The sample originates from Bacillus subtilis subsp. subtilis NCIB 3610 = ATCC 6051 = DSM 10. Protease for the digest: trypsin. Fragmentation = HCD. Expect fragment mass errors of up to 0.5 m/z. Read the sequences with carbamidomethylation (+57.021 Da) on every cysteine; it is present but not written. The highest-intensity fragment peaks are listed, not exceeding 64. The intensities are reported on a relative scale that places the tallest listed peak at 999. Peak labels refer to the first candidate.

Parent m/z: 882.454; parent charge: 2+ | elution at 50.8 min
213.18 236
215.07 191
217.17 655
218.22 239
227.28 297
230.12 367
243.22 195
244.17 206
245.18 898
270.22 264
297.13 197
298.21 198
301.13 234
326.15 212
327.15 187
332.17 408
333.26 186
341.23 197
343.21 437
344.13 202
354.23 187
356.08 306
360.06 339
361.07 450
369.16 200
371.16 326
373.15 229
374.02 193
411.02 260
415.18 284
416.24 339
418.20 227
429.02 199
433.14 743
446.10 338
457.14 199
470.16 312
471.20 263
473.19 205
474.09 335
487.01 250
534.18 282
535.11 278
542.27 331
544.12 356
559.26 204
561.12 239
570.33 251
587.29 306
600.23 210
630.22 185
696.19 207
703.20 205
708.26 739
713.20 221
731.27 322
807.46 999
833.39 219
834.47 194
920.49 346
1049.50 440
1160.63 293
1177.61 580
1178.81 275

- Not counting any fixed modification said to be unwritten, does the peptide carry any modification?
  Nope.

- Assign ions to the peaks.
  217.17,a2
227.28,b2-H2O
245.18,b2
332.17,y3 or a3
360.06,b3
415.18,y4-H2O
433.14,y4
457.14,b4-NH3
474.09,b4
559.26,a5
561.12,y5
570.33,b5-NH3
587.29,b5
703.20,y12(2+)
708.26,y6
807.46,y7
920.49,y8
1049.50,y9
1160.63,y10-NH3
1177.61,y10
1178.81,y10 iso1

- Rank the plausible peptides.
  IMDNLQEIVFQTNAK (0.99)

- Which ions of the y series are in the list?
  y4, y5, y6, y7, y8, y9, y10 and y12.

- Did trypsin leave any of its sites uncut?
  Missed sites: 0.

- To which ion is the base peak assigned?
  That peak, m/z 807.46, is y7: the last 7 residues (VFQTNAK), charge 1+.